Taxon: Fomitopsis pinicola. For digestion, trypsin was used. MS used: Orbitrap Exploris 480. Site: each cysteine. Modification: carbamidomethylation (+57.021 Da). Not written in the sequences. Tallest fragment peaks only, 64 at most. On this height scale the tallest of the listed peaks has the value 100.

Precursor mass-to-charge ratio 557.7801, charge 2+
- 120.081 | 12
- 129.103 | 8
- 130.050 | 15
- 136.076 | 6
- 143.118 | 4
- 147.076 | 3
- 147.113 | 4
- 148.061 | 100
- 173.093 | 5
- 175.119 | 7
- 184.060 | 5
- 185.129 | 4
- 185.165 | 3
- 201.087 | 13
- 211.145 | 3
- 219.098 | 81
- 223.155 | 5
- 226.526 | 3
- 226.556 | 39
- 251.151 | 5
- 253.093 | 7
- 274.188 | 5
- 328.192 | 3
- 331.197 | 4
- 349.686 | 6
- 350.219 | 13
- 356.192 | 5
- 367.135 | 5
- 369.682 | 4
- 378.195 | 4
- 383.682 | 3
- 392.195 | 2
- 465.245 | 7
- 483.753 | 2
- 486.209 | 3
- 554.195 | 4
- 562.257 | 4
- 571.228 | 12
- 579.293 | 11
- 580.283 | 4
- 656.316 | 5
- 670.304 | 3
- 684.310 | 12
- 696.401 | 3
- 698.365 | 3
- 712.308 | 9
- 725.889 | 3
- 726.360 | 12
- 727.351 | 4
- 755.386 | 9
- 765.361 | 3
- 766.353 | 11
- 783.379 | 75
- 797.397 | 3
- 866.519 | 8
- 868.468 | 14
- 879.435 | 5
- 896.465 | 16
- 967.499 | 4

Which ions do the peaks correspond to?
- 148.061: y1
- 219.098: y2
- 783.379: b7
- 896.465: b8
- 130.050: y1-H2O
- 868.468: a8
- 201.087: y2-H2O
- 350.219: b3
- 120.081: imm F
- 726.360: b6
- 766.353: b7-NH3
- 579.293: b5
- 755.386: a7
- 465.245: b4
- 253.093: int(HD)
- 223.155: int(IH-CO)
- 879.435: b8-NH3
- 251.151: int(IH)
- 367.135: int(HDN)
- 185.129: int(IA)
- 967.499: b9
- 562.257: b5-NH3
- 383.682: b7-NH3^2
- 698.365: a6
- 185.165: a2
- 765.361: b7-H2O
- 392.195: b7^2

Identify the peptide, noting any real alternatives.
VIHDNFGIAE
Certainty: 0.99
Other contenders: none